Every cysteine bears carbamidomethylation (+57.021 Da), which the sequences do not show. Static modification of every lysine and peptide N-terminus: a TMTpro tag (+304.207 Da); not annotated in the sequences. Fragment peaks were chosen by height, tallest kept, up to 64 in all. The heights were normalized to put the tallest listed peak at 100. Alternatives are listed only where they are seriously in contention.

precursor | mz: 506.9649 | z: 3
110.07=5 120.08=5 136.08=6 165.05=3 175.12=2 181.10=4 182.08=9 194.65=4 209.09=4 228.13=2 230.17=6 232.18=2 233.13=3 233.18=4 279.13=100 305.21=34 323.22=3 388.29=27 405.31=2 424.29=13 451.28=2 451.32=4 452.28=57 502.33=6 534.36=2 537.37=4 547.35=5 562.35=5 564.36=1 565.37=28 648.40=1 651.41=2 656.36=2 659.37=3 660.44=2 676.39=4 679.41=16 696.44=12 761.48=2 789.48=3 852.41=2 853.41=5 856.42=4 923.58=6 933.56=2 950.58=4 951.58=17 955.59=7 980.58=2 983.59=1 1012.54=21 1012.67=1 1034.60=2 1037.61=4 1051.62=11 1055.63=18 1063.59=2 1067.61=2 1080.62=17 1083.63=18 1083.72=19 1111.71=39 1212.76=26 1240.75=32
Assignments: 182.08 y1 +Y; 279.13 y2 +P; 1067.61 y6; 452.28 b1 +F; 565.37 b2 +L; 679.41 b3 +N; 1111.71 b4 +K; 1240.75 b5 +E; 547.35 b2-H2O; 424.29 a1; 537.37 a2; 651.41 a3; 1083.72 a4; 1212.76 a5; 228.13 int LN; 534.36 int KE-CO; 562.35 int KE; 660.44 int LNK; 676.39 int NKE; 789.48 int LNKE; 120.08 immonium F; 136.08 immonium Y; 305.21 tag ion
Hits:
* FLNKEPY (secure, 99%)
Mods: only the fixed ones | Chemical formula: C60[13C]14H113N11[15N]4O18 | Monoisotopic mass: 1517.8739 Da | Mass error: -0.7 ppm | Cleavages seen: 6 of 6 | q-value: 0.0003

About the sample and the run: The sample originates from Rattus norvegicus. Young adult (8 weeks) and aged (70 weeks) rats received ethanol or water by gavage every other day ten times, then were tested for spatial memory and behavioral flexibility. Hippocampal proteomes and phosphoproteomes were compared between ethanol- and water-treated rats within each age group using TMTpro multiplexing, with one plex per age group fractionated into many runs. Sample details: material: hippocampus; time: aged (70 weeks old at start); tmt mix: ethanol gavage and water gavage rats; fraction: 15. Proteins were cut into peptides with trypsin. Data acquired on Q Exactive HF.